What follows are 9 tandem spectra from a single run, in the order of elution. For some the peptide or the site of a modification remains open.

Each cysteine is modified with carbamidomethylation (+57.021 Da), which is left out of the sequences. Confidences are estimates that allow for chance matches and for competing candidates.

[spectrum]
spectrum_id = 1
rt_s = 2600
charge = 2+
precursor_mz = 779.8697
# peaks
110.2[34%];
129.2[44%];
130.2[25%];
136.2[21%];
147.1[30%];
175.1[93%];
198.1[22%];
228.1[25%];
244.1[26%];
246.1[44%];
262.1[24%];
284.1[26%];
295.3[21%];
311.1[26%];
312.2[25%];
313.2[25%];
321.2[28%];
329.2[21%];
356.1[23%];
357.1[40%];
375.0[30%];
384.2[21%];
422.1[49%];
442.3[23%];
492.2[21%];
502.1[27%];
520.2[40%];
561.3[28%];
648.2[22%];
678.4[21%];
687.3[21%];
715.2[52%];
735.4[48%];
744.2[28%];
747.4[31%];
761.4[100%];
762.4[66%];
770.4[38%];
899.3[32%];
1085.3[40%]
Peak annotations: 110.2 is imm(H) | 129.2 is y1-18 | 147.1 is y1 | 244.1 is b3 | 284.1 is y2 | 313.2 is b4-18 | 384.2 is b5-18 | 715.2 is y14^2+ | 770.4 is p-18^2+ | 899.3 is y8 | 1085.3 is y9
Candidates, best first:
- EGGSAAWDSTLQAHK at M+1, strong
Formula: C66H100N20O24
Cleavages seen: 6 of 14
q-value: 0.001
Precursor neutral mass: 1557.725 Da (M+1 peak)

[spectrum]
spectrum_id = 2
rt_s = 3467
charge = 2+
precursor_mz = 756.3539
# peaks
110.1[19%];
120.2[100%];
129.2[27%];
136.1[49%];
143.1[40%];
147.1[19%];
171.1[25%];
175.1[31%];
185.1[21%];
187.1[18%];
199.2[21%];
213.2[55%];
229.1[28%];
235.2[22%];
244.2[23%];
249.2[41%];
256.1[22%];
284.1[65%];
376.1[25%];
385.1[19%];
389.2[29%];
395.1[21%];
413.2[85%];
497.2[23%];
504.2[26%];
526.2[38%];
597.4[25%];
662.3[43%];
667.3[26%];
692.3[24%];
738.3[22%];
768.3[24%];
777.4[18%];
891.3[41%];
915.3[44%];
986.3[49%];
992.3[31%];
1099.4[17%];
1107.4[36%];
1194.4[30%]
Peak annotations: 120.2 is imm(F) | 136.1 is imm(Y) | 147.1 is y1 | 185.1 is a2 | 213.2 is b2 | 244.2 is y2-18 | 256.1 is a3 | 284.1 is b3 | 376.1 is y3 | 385.1 is a4 | 395.1 is b4-18 | 413.2 is b4 | 504.2 is y4 | 526.2 is b5 | 667.3 is y5 | 768.3 is y6 | 915.3 is y7 | 986.3 is y8 | 1099.4 is y9
Candidates, best first:
- [Delta:H(2)C(2)]-EGAELAFTYQNDK, strong
Cleavages seen: 10 of 12
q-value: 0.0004
Precursor neutral mass: 1510.693 Da

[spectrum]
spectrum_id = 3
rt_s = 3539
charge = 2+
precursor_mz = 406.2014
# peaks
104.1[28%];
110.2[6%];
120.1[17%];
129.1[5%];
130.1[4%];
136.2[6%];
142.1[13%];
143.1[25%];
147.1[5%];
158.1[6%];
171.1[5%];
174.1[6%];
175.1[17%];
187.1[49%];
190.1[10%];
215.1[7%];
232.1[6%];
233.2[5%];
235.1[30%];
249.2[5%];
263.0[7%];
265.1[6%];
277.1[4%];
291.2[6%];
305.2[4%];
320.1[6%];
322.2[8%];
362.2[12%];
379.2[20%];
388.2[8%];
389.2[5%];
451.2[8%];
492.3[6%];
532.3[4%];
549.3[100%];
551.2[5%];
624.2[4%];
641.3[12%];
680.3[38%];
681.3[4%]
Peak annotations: 120.1 is imm(F) | 158.1 is y1-17 | 175.1 is y1 | 215.1 is y2-17 | 232.1 is y2 | 235.1 is a2 | 263.0 is b2 | 320.1 is b3 | 362.2 is y3-17 | 379.2 is y3 | 492.3 is y4 | 532.3 is y5-17 | 549.3 is y5 | 680.3 is y6 | 681.3 is y6 isotope
Candidates, best first:
- MMGIFGR, very strong
Formula: C35H58N10O8S2
Cleavages seen: 6 of 6
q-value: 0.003
Precursor neutral mass: 810.388 Da
Termini: one end was not made by the enzyme

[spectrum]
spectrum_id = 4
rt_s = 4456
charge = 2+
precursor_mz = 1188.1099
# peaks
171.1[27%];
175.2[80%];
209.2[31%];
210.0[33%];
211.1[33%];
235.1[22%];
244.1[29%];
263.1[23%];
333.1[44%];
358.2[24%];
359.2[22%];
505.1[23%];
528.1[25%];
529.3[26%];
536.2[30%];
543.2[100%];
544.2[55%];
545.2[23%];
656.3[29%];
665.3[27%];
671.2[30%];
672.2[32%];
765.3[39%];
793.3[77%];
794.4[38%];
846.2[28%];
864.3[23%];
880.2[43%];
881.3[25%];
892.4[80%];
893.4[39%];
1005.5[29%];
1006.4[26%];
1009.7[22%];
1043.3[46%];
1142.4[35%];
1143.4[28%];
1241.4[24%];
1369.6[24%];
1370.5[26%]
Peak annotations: 171.1 is b2 | 175.2 is y1 | 528.1 is b5 | 536.2 is y4 | 656.3 is b6 | 665.3 is y5 | 765.3 is a7 | 793.3 is y6 or b7 | 864.3 is a8 | 880.2 is y7 | 881.3 is y7 isotope | 892.4 is b8 | 893.4 is b8 isotope | 1005.5 is b9 | 1043.3 is y8 | 1142.4 is y9 | 1143.4 is y9 isotope | 1241.4 is y10 | 1369.6 is y11 | 1370.5 is y11 isotope
Candidates, best first:
- AVIDEQHVLQVVYSKEEMTR at M+1, very strong
Formula: C103H168N28O34S
Cleavages seen: 12 of 19
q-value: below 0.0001
Precursor neutral mass: 2374.205 Da (M+1 peak)

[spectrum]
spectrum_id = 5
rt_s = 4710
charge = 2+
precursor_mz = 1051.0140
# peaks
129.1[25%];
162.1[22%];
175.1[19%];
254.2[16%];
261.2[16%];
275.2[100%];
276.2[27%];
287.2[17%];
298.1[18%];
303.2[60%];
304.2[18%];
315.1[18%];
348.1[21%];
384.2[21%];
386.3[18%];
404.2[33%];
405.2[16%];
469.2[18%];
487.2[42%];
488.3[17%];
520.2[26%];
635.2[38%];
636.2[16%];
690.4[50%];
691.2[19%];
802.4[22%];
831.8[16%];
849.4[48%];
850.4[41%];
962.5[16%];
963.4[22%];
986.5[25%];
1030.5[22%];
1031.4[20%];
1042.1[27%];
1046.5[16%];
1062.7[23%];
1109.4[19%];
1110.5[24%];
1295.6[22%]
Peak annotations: -
Candidates, best first: none found
Precursor neutral mass: 2100.013 Da

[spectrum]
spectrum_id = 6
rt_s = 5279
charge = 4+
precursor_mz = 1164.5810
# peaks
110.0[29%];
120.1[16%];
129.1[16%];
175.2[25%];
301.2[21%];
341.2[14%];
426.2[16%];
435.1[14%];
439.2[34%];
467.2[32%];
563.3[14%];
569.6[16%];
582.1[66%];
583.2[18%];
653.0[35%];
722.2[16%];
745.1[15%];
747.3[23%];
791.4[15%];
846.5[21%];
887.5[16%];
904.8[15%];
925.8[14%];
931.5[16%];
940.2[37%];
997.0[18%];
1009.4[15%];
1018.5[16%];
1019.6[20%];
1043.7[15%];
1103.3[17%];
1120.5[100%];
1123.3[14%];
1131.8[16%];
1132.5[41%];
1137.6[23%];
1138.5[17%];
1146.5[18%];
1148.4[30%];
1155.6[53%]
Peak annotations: -
Candidates, best first: unknown
Precursor neutral mass: 4654.295 Da

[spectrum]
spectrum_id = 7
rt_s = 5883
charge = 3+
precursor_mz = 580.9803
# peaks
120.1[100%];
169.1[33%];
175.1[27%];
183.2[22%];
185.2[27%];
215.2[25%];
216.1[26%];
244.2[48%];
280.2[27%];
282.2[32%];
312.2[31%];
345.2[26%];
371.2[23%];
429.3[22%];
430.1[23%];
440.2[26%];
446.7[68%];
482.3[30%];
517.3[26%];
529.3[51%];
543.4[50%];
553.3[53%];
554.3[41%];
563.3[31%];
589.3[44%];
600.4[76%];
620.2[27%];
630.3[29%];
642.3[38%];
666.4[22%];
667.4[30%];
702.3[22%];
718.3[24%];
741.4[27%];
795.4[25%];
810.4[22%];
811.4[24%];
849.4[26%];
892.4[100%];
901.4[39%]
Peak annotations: 120.1 is imm(F) | 175.1 is y1 | 183.2 is a2 | 282.2 is b3 | 312.2 is y2 | 440.2 is y3 | 446.7 is y7^2+ | 529.3 is b9-18^2+ | 543.4 is y13^3+ | 553.3 is y4 | 600.4 is y9^2+ | 642.3 is b11-18^2+ | 666.4 is y5 | 702.3 is b6 | 795.4 is y6 | 849.4 is b7 | 892.4 is y7
Candidates, best first:
- LPALFCFPQ[Deamidated]ILQHR, strong
- LPALFCFPQILQ[Deamidated]HR, very weak
The fragments leave the site open.
Formula: C82H125N21O19S
Cleavages seen: 11 of 13
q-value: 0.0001
Precursor neutral mass: 1739.919 Da

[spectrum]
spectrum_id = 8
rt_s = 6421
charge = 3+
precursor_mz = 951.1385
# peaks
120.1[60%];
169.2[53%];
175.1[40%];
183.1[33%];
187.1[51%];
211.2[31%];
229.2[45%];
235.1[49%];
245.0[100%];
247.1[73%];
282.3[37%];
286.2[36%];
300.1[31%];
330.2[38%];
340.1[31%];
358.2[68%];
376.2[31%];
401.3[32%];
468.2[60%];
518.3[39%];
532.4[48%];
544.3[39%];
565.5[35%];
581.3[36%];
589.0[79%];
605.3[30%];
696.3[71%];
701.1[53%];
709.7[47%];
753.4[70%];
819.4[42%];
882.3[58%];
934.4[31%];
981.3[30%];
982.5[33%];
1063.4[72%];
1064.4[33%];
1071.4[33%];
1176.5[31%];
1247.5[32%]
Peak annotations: 120.1 is imm(F) | 235.1 is b2 | 247.1 is y2 | 376.2 is y3 | 518.3 is b5 | 532.4 is b10^2+ | 589.0 is b11^2+ | 605.3 is b6 | 709.7 is b14^2+ | 753.4 is b15^2+ | 819.4 is b8 | 934.4 is b9 | 1063.4 is b10 | 1064.4 is b10 isotope | 1071.4 is y10 | 1176.5 is b11 | 1247.5 is b12
Candidates, best first:
- HPLAVSTLDELANGSFQPAIGEIDELD, very strong
Formula: C125H195N31O45
Cleavages seen: 13 of 26
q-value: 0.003
Precursor neutral mass: 2850.394 Da
Termini: one end was not made by the enzyme

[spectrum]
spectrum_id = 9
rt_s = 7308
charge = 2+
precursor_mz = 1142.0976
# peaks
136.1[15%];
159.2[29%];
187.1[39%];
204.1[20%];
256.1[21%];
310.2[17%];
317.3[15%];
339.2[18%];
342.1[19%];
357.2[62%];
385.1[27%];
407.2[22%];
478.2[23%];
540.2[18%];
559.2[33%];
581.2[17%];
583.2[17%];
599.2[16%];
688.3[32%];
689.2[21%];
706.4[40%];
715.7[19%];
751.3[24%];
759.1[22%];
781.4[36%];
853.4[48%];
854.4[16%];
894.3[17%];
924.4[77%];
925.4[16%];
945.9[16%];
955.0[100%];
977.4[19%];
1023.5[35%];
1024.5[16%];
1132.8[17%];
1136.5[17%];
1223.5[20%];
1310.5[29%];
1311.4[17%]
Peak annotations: 159.2 is a2 | 187.1 is b2 | 204.1 is y2 | 256.1 is b3-18 | 317.3 is y3 | 357.2 is b4-18 | 559.2 is y5 or b6 | 688.3 is y6-18 | 706.4 is y6 | 759.1 is b8 | 853.4 is y7 | 854.4 is y7 isotope | 924.4 is y8 | 925.4 is y8 isotope | 955.0 is y18^2+ | 1023.5 is y9 | 1024.5 is y9 isotope | 1132.8 is p-18^2+ | 1136.5 is y10 | 1223.5 is y11 | 1310.5 is y12 | 1311.4 is y12 isotope
Candidates, best first:
- SVSTPSAQ[Deamidated]TLSSLVAFFNQLGK, strong
Formula: C102H163N25O34
Cleavages seen: 12 of 21
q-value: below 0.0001
Precursor neutral mass: 2282.181 Da

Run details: The material is from Salmonella phage SPN3US. Sample details: material: cells; medium: M9CA medium with glucose. The peptides result from digestion with trypsin. The mass spectrometer used for acquisition was Orbitrap Fusion Lumos. Fragment masses are of low resolution, good to about 0.5 m/z.